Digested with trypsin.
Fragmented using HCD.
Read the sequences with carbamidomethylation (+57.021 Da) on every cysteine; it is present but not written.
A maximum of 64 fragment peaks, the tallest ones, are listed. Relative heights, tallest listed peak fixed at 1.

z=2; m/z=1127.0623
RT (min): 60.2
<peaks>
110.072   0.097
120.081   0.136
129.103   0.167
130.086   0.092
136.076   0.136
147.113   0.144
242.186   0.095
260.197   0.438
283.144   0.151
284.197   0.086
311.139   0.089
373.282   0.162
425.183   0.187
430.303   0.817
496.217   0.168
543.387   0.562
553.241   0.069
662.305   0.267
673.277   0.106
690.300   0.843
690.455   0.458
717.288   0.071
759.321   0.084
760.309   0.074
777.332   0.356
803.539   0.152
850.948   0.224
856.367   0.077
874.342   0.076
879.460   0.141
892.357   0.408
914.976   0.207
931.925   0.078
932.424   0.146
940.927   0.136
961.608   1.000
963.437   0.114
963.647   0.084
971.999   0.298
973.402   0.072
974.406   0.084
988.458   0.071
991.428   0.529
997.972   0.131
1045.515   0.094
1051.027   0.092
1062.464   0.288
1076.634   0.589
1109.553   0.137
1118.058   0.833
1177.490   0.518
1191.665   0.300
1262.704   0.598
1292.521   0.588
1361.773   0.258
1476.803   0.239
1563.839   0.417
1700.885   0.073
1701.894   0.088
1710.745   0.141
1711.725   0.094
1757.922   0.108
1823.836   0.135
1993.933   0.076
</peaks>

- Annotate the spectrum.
  imm H = 110.072 | imm F = 120.081 | y1-H2O = 129.103 | y1-NH3 = 130.086 | imm Y = 136.076 | y1 = 147.113 | y2-H2O = 242.186 | y2 = 260.197 | a2 = 283.144 | int LGI = 284.197 | b2 = 311.139 | y3 = 373.282 | b3 = 425.183 | y4 = 430.303 | b4 = 496.217 | y5 = 543.387 | b5 = 553.241 | a6 = 662.305 | b6-NH3 = 673.277 | b6 = 690.300 | y6 = 690.455 | b14-NH3^2+ = 717.288 | b7-H2O = 759.321 | b7-NH3 = 760.309 | b7 = 777.332 | y7 = 803.539 | y16^2+ = 850.948 | b8-H2O = 874.342 | y17^2+ = 879.460 | b8 = 892.357 | y18^2+ = 914.976 | b18-H2O^2+ = 931.925 | b18-H2O^2+ 13C = 932.424 | b18^2+ = 940.927 | y9 = 961.608 | a9 = 963.437 | y19^2+ = 971.999 | b9-NH3 = 974.406 | b19-H2O^2+ = 988.458 | b9 = 991.428 | b10 = 1062.464 | y10 = 1076.634 | p-H2O^2+ = 1118.058 | b11 = 1177.490 | y11 = 1191.665 | y12 = 1262.704 | b12 = 1292.521 | y13 = 1361.773 | y14 = 1476.803 | y15 = 1563.839 | y16 = 1700.885 | y16 13C = 1701.894 | b16 = 1710.745 | y17 = 1757.922 | b17 = 1823.836 | b19 = 1993.933

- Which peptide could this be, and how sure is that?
  1) YFNAGHSDVADN(+0.98)GTLFLGILK, very strong, 99%

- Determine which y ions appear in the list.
  y1, y2, y3, y4, y5, y6, y7, y9, y10, y11, y12, y13, y14, y15, y16, y17, y18 and y19.

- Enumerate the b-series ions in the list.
  b2, b3, b4, b5, b6, b7, b8, b9, b10, b11, b12, b16, b17, b18 and b19.